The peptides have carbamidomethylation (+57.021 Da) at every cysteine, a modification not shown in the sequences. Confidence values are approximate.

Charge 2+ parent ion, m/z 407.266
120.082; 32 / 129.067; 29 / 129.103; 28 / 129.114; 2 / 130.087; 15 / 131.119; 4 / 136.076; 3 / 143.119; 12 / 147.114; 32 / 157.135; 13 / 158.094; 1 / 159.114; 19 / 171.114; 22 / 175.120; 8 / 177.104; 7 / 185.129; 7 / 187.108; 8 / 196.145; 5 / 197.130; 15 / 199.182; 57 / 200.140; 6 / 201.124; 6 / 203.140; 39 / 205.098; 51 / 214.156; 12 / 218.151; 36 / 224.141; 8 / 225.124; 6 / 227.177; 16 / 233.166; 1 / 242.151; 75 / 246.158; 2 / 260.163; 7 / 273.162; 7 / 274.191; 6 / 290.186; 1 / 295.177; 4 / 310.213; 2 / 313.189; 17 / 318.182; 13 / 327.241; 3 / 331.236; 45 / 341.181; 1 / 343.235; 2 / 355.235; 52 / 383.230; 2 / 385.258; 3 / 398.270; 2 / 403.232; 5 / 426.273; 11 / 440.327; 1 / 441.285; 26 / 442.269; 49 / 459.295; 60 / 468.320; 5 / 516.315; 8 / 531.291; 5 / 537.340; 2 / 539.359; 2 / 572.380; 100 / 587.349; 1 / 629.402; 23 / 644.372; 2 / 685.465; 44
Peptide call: GALIQLAK
P(correct): 99%
Runners-up: none
Mods: none
Calculated mass: 812.5120 Da
Neutral mass: 812.517 Da
Annotated peaks: {"129.067": "b2", "129.103": "y1-H2O", "130.087": "y1-NH3", "147.114": "y1", "157.135": "int AL-CO", "185.129": "int AL", "199.182": "int LI-CO", "200.140": "y2-H2O", "201.124": "y2-NH3", "214.156": "a3", "218.151": "y2", "224.141": "b3-H2O", "227.177": "int LI", "242.151": "b3", "313.189": "int QLA", "327.241": "a4", "331.236": "y3", "343.235": "y6^2", "355.235": "b4", "426.273": "int ALIQ", "441.285": "y4-H2O", "442.269": "y4-NH3", "459.295": "y4", "468.320": "int LIQL", "572.380": "y5", "685.465": "y6"}

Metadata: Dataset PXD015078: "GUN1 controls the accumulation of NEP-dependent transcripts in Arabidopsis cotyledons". In terms of species, the sample is from Arabidopsis thaliana. Experimental condition: strain: Col-0; genotype: wild type; material: seedlings (cotyledons); treatment: lincomycin; time: 6 days after sowing; extract: soluble protein fraction. Proteolytic enzyme: trypsin. Instrument for these spectra: Q Exactive.